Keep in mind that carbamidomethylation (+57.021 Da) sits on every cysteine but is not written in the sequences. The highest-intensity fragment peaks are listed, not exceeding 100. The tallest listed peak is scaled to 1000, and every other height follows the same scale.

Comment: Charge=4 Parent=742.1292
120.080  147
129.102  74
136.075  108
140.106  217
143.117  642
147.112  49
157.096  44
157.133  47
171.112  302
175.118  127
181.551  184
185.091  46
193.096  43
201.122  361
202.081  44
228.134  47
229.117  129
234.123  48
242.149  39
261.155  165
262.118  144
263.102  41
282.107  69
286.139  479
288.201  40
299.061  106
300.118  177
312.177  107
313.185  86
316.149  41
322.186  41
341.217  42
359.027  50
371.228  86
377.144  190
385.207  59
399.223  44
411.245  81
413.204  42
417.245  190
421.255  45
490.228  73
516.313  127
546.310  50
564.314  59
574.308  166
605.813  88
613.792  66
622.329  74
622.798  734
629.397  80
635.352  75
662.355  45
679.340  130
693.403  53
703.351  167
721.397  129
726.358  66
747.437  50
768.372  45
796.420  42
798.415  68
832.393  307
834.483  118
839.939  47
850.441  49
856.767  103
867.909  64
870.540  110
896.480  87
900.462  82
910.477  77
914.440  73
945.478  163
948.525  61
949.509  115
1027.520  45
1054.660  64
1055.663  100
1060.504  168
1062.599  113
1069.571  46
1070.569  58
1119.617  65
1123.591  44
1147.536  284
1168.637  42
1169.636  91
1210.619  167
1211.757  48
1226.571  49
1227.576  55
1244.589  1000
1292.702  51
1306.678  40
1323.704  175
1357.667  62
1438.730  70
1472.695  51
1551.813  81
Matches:
1) GLDISNVK[Propionyl]HVINFDLPSDIEEYVHR (0.85)
Precursor mass error: -3.5 ppm
Bonds covered: 16 of 24
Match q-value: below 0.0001
Protein: ATP-dependent RNA helicase DDX3X (DDX3X, O00571)
Location: 504-528
Protein's organism: Homo sapiens
Residues the ladder does not order: G1-L2, S5-V10, I11-F13
Annotation: 120.080 imm. F | 136.075 imm. Y | 143.117 a2 | 157.096 int(PS-28) | 171.112 b2 | 175.118 y1 | 185.091 int(PS) | 201.122 int(IS) | 202.081 int(SN) | 228.134 int(IN) | 229.117 int(LD) | 234.123 int(NF-28) | 262.118 int(NF) | 263.102 int(FD) | 282.107 int(PSD-18) | 286.139 b3 | 300.118 int(PSD) | 312.177 y2 | 316.149 int(DIS) | 322.186 int(K[Propionyl]H) | 371.228 a4 | 377.144 int(NFD) | 399.223 b4 | 411.245 y3 | 413.204 int(DLPS) | 421.255 int(VK[Propionyl]H) | 490.228 int(INFD) | 574.308 y4 | 613.792 y10-18(2+) | 622.798 y10(2+) | 679.340 y11(2+) | 703.351 y5 | 832.393 y6 | 945.478 y7 | 1060.504 y8 | 1119.617 b10 | 1147.536 y9 | 1226.571 y10-18 | 1227.576 y10-18 13C | 1244.589 y10 | 1357.667 y11 | 1472.695 y12

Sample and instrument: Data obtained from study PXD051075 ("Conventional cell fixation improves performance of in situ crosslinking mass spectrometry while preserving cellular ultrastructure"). The study covers Escherichia coli and Homo sapiens. Live, formaldehyde-fixed or fixed+permeabilized A549 cells labeled with 1 mM NHS ester for 30 min, Tris-quenched, formaldehyde reversed by boiling, SP3 cleanup, trypsin digest, C18 ZipTip; nanoLC C18 50 cm, Orbitrap Eclipse DDA stepped HCD. Sample details: strain: A549; material: cells; treatment: no fixation; dose: 1 mM labeling reagent; time: 30 min labeling; medium: Ham's F-12K with 10% FBS. enzyme=trypsin. For these measurements the instrument was Orbitrap Eclipse and fragmentation was done by HCD.